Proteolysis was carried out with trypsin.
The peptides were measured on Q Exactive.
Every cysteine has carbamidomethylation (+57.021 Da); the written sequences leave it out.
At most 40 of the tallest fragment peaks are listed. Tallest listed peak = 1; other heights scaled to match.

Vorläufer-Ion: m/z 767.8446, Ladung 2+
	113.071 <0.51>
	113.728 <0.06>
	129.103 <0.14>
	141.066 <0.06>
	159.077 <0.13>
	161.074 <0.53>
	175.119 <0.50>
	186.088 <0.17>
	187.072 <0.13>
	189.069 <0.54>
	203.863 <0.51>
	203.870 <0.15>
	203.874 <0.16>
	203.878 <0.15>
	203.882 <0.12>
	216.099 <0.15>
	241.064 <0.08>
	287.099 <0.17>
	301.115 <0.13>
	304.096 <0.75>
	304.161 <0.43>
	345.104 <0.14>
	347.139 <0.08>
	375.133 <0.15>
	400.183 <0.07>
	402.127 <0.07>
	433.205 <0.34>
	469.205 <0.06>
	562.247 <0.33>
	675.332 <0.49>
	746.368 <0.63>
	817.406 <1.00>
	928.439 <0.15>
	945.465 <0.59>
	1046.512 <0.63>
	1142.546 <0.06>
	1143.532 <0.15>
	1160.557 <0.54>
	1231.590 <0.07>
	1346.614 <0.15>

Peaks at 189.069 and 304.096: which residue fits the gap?
A difference of 115.027 is observed; it matches aspartate (D), residue mass 115.027.

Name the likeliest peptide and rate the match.
GMDANTQAALEEER
How sure: 99%

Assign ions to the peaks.
175.12 y1+ | 304.16 y2+ | 433.21 y3+ | 562.25 y4+ | 675.33 y5+ | 746.37 y6+ | 817.41 y7+ | 945.47 y8+ | 1046.51 y9+ | 1160.56 y10+ | 1231.59 y11+ | 1346.61 y12+ | 189.07 b2+ | 304.10 b3+ | 375.13 b4+ | 928.44 y8-NH3+ | 1142.55 y10-H2O+ | 1143.53 y10-NH3+ | 161.07 a2+ | 347.14 a4+ | 159.08 internal DA-CO | 186.09 internal AN | 187.07 internal DA | 216.10 internal NT | 301.12 internal DAN

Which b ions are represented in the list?
b2, b3 and b4.